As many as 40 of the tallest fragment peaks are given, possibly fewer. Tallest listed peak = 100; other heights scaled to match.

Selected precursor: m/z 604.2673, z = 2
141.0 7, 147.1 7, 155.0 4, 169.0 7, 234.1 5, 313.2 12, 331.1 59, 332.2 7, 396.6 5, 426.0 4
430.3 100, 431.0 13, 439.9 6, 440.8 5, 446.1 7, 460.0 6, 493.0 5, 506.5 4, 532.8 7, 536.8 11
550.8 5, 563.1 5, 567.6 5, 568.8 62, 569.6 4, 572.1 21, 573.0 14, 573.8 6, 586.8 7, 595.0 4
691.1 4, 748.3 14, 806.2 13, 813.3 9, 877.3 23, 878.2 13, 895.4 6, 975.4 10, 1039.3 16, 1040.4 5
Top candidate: APGSM(+15.99)GSASDPSK (99%)
Modified residues: oxidation on M5
Chemical formula: C47H78N14O21S
Theoretical neutral mass: 1206.5187 Da
Mass error: +1.1 ppm
Share of listed intensity explained: 46%
Protein: Large ribosomal subunit protein uL3 (rplC, D6GQ72)
Peaks accounted for: y12^2 = 568.8 | y3 = 331.1 | b10 = 877.3 | y11 = 1039.3 | y8 = 748.3 | b10 M+1 = 878.2 | b4 or y3-H2O = 313.2 | y1 = 147.1 | y4 = 446.1 | b2 = 169.0 | a2 = 141.0 | y9 = 895.4 | y2 = 234.1 | y11 M+1 = 1040.4

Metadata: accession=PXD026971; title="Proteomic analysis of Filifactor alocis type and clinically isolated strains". The biological material was derived from Filifactor alocis. Experimental condition: material: cells; medium: fastidious anaerobe agar; time: 3 days; extract: tryptic digest (PreOmics iST). The protein sample was treated with trypsin for digestion. Precursors were fragmented using HCD; instrument: Orbitrap Fusion. The fragment scans are low resolution (about ±0.5 m/z).